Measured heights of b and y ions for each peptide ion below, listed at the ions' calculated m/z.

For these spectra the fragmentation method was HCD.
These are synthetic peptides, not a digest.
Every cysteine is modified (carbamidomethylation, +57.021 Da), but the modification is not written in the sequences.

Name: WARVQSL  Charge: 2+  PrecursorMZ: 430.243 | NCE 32
132.10 (37) = y1
219.13 (24) = y2
257.15 (3) = b4++
258.12 (3) = b2
321.18 (3) = b5++
364.70 (2) = b6++
414.22 (12) = b3
513.29 (8) = b4
602.36 (21) = y5
641.35 (25) = b5
673.40 (100) = y6
728.38 (29) = b6

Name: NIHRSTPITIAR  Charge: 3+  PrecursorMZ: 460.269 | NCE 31
175.12 (16) = y1
228.13 (7) = b2
230.65 (1) = y4++
246.16 (7) = y2
261.15 (2) = b4++
304.67 (3) = b5++
335.72 (12) = y6++
355.19 (10) = b6++
359.24 (12) = y3
365.19 (1) = b3
403.72 (6) = b7++
460.29 (54) = y4
507.81 (10) = y9++
510.78 (2) = b9++
521.29 (1) = b4
573.37 (15) = y5
576.34 (100) = y10++
608.33 (2) = b5
632.88 (6) = y11++
670.42 (28) = y6
709.37 (12) = b6
858.50 (4) = y8

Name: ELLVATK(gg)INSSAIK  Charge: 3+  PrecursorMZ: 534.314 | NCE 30
147.11 (27) = y1
243.13 (45) = b2
260.20 (10) = y2
331.23 (8) = y3
356.22 (15) = b3
366.72 (1) = y7++
418.27 (12) = y4
455.29 (2) = b4
487.79 (43) = y8++
505.30 (30) = y5
538.31 (79) = y9++
573.83 (94) = y10++
592.34 (3) = b10++
619.34 (100) = y6
623.36 (51) = y11++
679.90 (22) = y12++
732.43 (83) = y7
736.45 (2) = y13++
974.56 (22) = y8
1075.61 (15) = y9
1146.65 (17) = y10

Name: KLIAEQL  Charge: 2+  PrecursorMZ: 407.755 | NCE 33
132.10 (100) = y1
242.19 (53) = b2
260.16 (14) = y2
355.27 (89) = b3
426.31 (100) = b4
555.35 (94) = b5
683.41 (31) = b6